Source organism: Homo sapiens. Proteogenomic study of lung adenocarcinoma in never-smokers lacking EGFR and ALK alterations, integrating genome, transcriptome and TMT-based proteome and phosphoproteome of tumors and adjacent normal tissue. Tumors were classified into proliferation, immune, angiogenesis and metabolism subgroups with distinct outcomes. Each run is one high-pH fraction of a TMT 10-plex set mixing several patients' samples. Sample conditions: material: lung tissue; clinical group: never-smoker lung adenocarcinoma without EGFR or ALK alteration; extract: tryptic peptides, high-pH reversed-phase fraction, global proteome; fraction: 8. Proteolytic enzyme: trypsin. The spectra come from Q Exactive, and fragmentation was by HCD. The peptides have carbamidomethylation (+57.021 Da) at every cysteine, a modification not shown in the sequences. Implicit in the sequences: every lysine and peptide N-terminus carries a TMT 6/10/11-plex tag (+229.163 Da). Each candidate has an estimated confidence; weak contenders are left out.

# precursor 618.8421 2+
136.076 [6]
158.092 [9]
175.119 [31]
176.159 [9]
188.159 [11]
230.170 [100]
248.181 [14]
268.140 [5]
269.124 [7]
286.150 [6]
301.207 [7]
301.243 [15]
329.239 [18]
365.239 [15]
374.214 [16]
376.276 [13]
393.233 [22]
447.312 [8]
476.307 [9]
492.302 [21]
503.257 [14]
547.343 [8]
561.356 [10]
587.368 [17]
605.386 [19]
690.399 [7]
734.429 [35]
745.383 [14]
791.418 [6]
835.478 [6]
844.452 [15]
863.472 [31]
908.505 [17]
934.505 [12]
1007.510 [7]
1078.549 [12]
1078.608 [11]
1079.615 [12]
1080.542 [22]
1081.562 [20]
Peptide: YVLEEAQR
Reliability: almost certain, 99%
Calculated monoisotopic mass: 1235.6713 Da
Precursor mass error: -1.3 ppm
Share of listed intensity explained: 59%
Cleavages seen: 7 of 7
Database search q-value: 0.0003
From protein: Oxysterol-binding protein-related protein 8 (OSBPL8, Q9BZF1)
Residues: 707-714
Protein's organism: Homo sapiens
Order not shown by the fragments: none
Assigned peaks: Imm-Y at 136.08 | y1-NH3 at 158.09 | y1 at 175.12 | cleaved tag at 230.17 | y2-NH3 at 286.15 | a1 at 365.24 | y3 at 374.21 | b1 at 393.23 | b2 at 492.30 | y4 at 503.26 | b3 at 605.39 | b4 at 734.43 | y6 at 745.38 | a5 at 835.48 | y7 at 844.45 | b5 at 863.47 | b6 at 934.51